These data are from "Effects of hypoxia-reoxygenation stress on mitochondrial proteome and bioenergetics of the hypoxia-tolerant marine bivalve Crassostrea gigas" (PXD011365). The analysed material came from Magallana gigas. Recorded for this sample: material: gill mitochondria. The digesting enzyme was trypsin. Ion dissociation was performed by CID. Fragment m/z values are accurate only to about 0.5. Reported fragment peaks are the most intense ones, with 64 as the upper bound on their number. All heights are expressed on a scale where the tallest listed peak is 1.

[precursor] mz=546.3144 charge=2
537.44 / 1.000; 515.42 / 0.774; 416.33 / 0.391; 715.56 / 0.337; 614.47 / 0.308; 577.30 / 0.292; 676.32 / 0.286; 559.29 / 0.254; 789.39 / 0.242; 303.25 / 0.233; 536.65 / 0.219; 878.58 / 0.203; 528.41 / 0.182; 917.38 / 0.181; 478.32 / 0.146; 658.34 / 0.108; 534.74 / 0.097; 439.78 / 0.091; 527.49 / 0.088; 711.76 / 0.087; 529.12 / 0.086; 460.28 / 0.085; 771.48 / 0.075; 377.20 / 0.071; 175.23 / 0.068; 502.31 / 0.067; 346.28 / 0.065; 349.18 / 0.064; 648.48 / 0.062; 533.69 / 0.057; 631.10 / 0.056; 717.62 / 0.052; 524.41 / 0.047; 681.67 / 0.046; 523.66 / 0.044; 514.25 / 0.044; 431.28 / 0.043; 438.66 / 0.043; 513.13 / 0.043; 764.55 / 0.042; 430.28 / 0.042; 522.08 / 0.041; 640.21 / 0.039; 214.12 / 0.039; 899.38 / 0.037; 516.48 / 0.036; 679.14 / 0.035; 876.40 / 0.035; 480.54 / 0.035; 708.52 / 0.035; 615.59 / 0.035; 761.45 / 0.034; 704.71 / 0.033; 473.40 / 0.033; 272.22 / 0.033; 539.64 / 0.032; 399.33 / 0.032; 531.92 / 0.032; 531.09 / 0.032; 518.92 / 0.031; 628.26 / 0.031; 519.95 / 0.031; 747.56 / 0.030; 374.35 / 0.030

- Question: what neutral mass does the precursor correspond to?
  The expression (m/z − 1.00728) × 2 evaluates to 1090.614 Da.

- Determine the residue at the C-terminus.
  That is arginine (R).

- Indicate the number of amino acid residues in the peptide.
  A total of 10 residues.

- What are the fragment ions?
  175.23: y1; 214.12: b3; 303.25: y2; 377.20: b4; 399.33: y3-NH3; 416.33: y3; 439.78: y7²⁺; 460.28: b5-H2O; 478.32: b5; 515.42: y4; 516.48: y4+i; 537.44: prec-H2O²⁺; 559.29: b6-H2O; 577.30: b6; 614.47: y5; 615.59: y5+i; 648.48: a7; 658.34: b7-H2O; 676.32: b7; 715.56: y6; 771.48: b8-H2O; 789.39: b8; 878.58: y7

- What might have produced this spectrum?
  1. GGVYTVVIQR (almost certain, 99%)

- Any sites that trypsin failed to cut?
  Missed cleavages: none.

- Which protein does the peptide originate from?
  Sortilin-related receptor (CGI_10011205, K1QXA9), residues 1861 to 1870.

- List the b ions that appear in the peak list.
  b3, b4, b5, b6, b7 and b8.

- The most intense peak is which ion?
  You are looking at prec-H2O²⁺ at m/z 537.44, which corresponds to the whole peptide after loss of water.